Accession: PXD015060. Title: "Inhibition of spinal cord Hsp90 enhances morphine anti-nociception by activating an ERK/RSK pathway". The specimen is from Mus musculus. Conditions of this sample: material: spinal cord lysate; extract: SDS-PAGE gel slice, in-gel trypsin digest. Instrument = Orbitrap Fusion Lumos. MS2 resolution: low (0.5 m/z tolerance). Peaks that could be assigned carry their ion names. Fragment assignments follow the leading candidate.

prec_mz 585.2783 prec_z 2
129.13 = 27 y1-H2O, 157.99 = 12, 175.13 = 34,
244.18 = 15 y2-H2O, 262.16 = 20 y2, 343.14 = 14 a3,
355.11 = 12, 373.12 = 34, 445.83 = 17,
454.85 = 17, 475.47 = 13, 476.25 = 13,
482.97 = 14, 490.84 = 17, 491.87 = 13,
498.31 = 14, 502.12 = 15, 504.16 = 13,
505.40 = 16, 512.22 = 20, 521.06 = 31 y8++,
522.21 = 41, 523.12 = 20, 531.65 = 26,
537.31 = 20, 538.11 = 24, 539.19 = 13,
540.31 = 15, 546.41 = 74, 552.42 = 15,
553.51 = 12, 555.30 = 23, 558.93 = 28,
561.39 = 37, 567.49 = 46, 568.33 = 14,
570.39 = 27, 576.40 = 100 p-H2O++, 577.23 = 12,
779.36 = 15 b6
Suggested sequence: QELLS[Phospho]KEDK
ID confidence: leaning
Close rivals: nothing close
Precursor neutral mass: 1168.542 Da